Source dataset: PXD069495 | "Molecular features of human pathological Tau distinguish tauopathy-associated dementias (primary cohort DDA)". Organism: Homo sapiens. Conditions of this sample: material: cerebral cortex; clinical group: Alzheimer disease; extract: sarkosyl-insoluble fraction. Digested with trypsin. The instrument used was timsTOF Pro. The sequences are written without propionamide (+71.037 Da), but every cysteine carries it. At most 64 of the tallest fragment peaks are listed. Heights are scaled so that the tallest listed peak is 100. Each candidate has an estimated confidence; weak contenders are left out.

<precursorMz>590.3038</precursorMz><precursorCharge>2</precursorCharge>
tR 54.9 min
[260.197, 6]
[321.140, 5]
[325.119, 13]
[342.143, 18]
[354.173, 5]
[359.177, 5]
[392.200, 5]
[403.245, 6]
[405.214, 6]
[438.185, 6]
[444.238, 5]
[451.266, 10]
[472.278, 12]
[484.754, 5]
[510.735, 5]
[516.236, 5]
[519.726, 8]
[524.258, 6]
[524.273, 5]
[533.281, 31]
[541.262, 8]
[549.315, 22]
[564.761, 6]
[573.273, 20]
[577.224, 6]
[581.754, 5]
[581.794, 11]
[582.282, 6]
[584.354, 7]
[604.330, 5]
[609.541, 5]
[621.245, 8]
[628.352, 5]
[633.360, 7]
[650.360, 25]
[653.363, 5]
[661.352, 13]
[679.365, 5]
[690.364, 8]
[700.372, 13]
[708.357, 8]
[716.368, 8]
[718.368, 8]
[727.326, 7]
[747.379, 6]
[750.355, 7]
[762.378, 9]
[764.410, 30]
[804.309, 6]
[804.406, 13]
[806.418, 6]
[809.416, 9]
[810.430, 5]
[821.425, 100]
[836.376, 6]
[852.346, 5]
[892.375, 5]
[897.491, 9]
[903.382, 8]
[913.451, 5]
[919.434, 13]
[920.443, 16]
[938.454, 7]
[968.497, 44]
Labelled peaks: 549.315 y4, 650.360 y5 +T, 764.410 y6 +N, 821.425 y7 +G, 968.497 y8 +F, 484.754 y8²⁺, 533.281 y9²⁺ +P, 359.177 b3 +NPF, 747.379 y6-NH3, 804.406 y7-NH3, 524.273 y9-H2O²⁺, 342.143 b3-NH3, 581.794 p-NH3²⁺
Top candidate: NPFGNTFLNR
Est. probability: 99%
Mass error: +8.3 ppm | Explained intensity: 45% | Bond coverage: 6 of 9 | Protein's organism: Homo sapiens | Termini: one end was not made by the enzyme | Order not shown by the fragments: F7-R10